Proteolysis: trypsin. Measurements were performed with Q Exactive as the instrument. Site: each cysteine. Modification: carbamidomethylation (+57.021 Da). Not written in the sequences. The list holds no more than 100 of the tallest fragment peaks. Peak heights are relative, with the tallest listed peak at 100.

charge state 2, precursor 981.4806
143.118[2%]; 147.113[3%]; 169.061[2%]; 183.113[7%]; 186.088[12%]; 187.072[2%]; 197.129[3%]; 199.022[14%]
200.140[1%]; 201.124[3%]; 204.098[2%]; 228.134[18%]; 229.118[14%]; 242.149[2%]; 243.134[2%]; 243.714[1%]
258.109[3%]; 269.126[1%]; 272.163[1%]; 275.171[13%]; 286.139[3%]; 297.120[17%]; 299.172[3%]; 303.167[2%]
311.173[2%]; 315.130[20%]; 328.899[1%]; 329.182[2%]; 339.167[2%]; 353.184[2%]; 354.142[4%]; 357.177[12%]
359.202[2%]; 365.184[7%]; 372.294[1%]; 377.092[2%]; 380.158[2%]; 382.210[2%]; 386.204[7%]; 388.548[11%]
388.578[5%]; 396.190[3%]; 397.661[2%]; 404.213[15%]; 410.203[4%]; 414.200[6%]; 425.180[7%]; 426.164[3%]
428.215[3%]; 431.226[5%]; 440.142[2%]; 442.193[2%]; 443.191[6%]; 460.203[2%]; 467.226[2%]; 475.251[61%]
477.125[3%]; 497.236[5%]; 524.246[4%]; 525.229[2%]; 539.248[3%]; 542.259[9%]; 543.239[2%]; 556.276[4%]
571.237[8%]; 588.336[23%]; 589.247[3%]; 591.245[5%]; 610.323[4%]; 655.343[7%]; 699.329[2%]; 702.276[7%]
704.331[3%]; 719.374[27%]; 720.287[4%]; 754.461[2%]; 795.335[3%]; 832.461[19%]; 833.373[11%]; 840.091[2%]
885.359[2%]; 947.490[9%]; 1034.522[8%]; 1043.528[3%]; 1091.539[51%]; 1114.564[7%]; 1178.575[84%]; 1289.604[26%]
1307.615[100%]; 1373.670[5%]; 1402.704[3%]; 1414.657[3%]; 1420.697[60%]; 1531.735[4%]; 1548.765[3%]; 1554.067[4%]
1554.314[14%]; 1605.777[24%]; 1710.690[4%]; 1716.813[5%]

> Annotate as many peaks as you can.
147.113: y(1)+, 169.061: internal-EG-H2O, 186.088: internal-GQ, 187.072: internal-EG, 200.140: a(3)+, 201.124: y(2)-NH3+, 228.134: b(3)+, 229.118: internal-VE, 242.149: internal-QI, 243.134: internal-IE, 258.109: internal-AEG, 275.171: y(3)+, 286.139: internal-VEG, 297.120: internal-EGQ-H2O, 299.172: internal-GQI, 315.130: internal-EGQ, 329.182: a(4)+, 339.167: b(4)-H2O+, 357.177: b(4)+, 386.204: y(4)-H2O+, 396.190: b(5)-H2O+, 404.213: y(4)+, 414.200: b(5)+, 428.215: internal-EGQI, 475.251: y(5)+, 524.246: b(6)-H2O+, 525.229: b(6)-NH3+, 542.259: b(6)+, 588.336: y(6)+, 655.343: b(7)+, 719.374: y(7)+, 832.461: y(8)+, 947.490: y(9)+, 1034.522: y(10)+, 1091.539: y(11)+, 1178.575: y(12)+, 1289.604: y(13)-H2O+, 1307.615: y(13)+, 1402.704: y(14)-H2O+, 1420.697: y(14)+, 1531.735: y(15)-NH3+, 1548.765: y(15)+, 1605.777: y(16)+, 1716.813: y(17)-H2O+

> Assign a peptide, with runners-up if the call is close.
* GAVEGQIESGSDLMIAEGAK [near certain]

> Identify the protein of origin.
Polymer-forming cytoskeletal protein (FUT82_00295, A0A0B7GV06, Treponema phagedenis), residues 40 to 59.